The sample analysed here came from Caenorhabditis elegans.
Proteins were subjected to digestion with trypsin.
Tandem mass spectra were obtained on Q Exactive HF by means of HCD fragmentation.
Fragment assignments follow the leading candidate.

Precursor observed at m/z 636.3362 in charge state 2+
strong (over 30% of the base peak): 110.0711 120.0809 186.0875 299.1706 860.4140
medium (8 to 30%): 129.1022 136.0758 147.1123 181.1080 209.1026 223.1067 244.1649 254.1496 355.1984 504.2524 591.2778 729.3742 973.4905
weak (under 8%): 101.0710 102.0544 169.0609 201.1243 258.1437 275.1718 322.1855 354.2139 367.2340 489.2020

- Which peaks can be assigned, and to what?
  {"101.0710": "imm Q", "102.0544": "imm E", "129.1022": "y1-18", "147.1123": "y1", "169.0609": "b2-17", "186.0875": "b2", "244.1649": "y2", "299.1706": "b3", "354.2139": "y3-18", "355.1984": "y3-17", "489.2020": "internal-MDLE", "729.3742": "y6", "860.4140": "y7", "973.4905": "y8"}

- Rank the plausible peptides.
  ANLLMDLEQPK (0.99)

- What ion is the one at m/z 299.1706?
  For m/z 299.1706, the assignment is b3: the first 3 residues (ANL), charge 1+.

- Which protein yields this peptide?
  N-alpha-acetyltransferase 16, NatA auxiliary subunit (hpo-29, Q8WTL6), residues 236 to 246.

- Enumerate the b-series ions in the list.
  b2 and b3.